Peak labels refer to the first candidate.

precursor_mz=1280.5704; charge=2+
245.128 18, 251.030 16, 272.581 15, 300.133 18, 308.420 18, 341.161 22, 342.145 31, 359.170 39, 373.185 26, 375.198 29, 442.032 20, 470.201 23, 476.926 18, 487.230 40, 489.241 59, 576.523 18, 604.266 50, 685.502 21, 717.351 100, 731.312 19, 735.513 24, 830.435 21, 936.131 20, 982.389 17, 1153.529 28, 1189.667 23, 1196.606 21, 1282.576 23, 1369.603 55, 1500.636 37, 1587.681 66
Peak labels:
- internal-PF, 245.13
- b(3)-H2O, 341.16
- b(3)-NH3, 342.15
- b(3), 359.17
- internal-PFQ, 373.19
- y(4), 375.20
- b(4)-NH3, 470.20
- b(4), 487.23
- y(5), 489.24
- y(6), 604.27
- y(7), 717.35
- y(8), 830.44
- y(10), 1153.53
- y(11), 1282.58
- y(12), 1369.60
- y(13), 1500.64
- y(14), 1587.68
Leading candidate: NPFQQNMLSMSEC(cam)YILDNGGNK
Match probability: 0.99
Molecular formula: C107H166N30O37S3; Calculated mass: 2559.1192 Da; Error: +2.7 ppm; Share of listed intensity explained: 71%; Protein's organism: Sparus aurata; Precursor neutral mass: 2559.126 Da; Order not shown by the fragments: N1-F3, Q5-L8, C13-Y14, G19-K22

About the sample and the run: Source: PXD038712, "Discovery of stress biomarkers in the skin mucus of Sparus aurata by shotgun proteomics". The sample was taken from Sparus aurata. Skin mucus diluted, solubilised with DTT/EDTA buffer, cleaned up with a 2D clean-up kit, SP3 preparation, trypsin/LysC digestion; nanoLC C18 (50 cm) on Q Exactive, positive DDA top-10 HCD. Recorded for this sample: material: skin mucus; treatment: hypoxia. The protein sample was treated with trypsin for digestion. Instrument of acquisition: Q Exactive.